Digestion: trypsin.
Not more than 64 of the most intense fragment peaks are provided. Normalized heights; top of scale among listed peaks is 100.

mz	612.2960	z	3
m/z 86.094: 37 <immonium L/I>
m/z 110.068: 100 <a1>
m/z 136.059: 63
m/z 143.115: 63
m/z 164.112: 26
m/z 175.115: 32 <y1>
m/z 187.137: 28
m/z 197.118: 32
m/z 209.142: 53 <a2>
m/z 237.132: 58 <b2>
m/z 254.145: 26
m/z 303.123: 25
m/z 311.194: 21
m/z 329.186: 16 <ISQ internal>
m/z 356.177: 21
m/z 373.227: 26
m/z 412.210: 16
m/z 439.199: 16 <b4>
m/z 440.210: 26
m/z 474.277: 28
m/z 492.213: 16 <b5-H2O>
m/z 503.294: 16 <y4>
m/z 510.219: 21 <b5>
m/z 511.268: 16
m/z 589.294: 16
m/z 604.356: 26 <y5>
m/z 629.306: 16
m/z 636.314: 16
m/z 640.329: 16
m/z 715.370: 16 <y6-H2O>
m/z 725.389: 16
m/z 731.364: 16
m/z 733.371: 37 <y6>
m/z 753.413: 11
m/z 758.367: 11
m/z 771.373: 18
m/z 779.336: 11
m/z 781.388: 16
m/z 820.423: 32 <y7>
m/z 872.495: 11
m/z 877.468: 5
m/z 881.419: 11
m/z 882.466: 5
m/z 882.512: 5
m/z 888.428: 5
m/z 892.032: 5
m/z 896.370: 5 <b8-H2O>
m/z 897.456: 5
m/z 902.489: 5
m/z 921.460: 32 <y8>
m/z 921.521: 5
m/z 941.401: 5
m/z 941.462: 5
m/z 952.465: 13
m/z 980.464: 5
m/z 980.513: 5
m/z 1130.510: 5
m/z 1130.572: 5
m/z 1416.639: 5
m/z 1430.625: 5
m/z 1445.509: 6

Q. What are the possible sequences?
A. HVSDAFEQTSETISQR, probability 0.99

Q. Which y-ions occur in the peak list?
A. y1, y4, y5, y6, y7 and y8.

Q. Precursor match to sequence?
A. The computed m/z is 612.2904; the error is therefore +9.2 ppm.

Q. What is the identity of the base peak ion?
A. The ion at m/z 110.068 is a1, corresponding to the first residue (H), charge 1+, minus CO.

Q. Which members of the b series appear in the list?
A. b2, b4 and b5.